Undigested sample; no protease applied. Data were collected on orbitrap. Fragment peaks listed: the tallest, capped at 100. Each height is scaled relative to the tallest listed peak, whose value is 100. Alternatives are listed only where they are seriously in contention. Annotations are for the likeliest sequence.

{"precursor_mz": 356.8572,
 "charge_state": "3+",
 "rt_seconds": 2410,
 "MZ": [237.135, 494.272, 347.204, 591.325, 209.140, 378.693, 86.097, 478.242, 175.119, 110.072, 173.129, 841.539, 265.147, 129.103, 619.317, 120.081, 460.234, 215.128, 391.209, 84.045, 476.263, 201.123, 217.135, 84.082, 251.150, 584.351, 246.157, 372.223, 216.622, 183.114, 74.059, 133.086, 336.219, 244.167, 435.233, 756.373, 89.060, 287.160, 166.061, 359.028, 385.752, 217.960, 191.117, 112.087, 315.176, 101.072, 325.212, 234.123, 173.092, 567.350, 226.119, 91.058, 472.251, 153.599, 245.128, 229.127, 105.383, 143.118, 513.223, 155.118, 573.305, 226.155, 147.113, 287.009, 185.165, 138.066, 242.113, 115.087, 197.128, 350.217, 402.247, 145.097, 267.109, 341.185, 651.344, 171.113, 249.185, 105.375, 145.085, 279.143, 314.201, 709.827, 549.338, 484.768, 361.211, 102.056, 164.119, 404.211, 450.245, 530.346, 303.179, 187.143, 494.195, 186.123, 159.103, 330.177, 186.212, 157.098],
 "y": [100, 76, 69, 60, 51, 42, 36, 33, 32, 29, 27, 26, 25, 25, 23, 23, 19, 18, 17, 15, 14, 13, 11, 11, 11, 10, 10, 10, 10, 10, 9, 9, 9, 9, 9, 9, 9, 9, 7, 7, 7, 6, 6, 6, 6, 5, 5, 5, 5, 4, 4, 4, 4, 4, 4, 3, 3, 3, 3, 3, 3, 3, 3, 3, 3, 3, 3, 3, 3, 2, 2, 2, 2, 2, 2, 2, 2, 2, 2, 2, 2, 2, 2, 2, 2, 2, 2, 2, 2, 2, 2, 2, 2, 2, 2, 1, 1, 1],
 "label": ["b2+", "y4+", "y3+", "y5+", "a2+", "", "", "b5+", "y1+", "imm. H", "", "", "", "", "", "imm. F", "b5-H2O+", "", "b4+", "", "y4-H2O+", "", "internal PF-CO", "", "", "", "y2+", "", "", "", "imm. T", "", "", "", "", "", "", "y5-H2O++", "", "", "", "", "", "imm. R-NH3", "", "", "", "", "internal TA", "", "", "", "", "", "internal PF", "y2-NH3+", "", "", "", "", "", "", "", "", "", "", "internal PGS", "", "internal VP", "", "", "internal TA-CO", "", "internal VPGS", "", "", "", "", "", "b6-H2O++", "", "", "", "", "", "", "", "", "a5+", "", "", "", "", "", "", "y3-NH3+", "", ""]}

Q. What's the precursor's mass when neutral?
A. 1067.550 Da; that is (m/z − 1.00728) times 3.

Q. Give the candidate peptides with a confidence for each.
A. HVPGSPFTAR (confidence 99%)

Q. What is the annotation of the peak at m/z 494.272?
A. Ion: y4+. m/z: 494.272. Corresponds to the last 4 residues (FTAR), charge 1+.

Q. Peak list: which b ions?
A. b2, b4 and b5.

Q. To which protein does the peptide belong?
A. Filamin-A (FLNA, P21333), residues 1942 to 1951.